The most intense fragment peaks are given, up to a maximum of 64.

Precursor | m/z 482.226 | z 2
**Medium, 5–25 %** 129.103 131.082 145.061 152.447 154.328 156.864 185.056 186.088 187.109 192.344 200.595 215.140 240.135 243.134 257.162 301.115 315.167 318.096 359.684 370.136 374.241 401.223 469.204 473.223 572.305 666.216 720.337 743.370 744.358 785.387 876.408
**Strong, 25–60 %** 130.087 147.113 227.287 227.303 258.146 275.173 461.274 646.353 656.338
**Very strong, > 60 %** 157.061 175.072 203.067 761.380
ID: SDDGQSVQK 90%
Molecular formula: C37H62N12O18
Calculated mass: 962.4305 Da
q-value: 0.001
Measured neutral mass: 962.437 Da
Residues the ladder does not order: G4-Q5
Fragment matches: 761.380 is y7 | 203.067 is b2 | 175.072 is a2 | 147.113 is y1 | 646.353 is y6 | 275.173 is y2 | 461.274 is y4 | 258.146 is y2-NH3 | 130.087 is y1-NH3 | 129.103 is y1-H2O | 374.241 is y3 | 257.162 is y2-H2O | 318.096 is b3 | 876.408 is y8 | 572.305 is y5-NH3 | 315.167 is y6-NH3(2+) | 744.358 is y7-NH3 | 301.115 is DGQ internal | 187.109 is SV internal | 185.056 is b2-H2O | 743.370 is y7-H2O | 186.088 is GQ internal | 473.223 is p-H2O(2+)

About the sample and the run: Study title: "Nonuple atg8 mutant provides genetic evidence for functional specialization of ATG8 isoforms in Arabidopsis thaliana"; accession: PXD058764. Sample from Arabidopsis thaliana. Proteins were digested with trypsin. The instrument was Orbitrap Exploris 480, and the fragmentation method was HCD.